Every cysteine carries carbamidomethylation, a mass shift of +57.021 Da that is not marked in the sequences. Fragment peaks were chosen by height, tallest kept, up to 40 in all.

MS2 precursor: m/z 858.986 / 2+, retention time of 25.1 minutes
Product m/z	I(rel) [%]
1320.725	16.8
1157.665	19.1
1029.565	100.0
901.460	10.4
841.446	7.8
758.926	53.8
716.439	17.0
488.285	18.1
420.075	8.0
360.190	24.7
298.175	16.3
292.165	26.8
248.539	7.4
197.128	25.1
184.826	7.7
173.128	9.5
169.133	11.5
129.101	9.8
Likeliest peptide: SLPVYKPTDAAVATRK
Estimated probability: 90%
Elemental formula: C77H129N21O23
Theoretical neutral mass: 1715.9570 Da
Explained intensity: 89%
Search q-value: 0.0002
Protein match: Transketolase (ASPBRDRAFT_194499, A0A1L9UPI5)
Residues: 345-360
Measured neutral mass: 1715.957 Da
Annotation: 129.10 y1-18, 169.13 int. PV-28, 173.13 a2, 197.13 int. PV, 292.17 int. YK, 298.18 b3, 360.19 int. PVY, 488.29 int. PVYK, 716.44 y7, 758.93 y14(2+), 1029.57 y10, 1157.67 y11, 1320.73 y12

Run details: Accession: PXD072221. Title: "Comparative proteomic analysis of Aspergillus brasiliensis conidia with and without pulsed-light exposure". Sampled organism(s): Aspergillus brasiliensis CBS 101740. Sample details: strain: CBS 101740; material: conidia; treatment: untreated control; dose: 0 J/cm2. Protease used: trypsin. These spectra were measured on Q Exactive HF.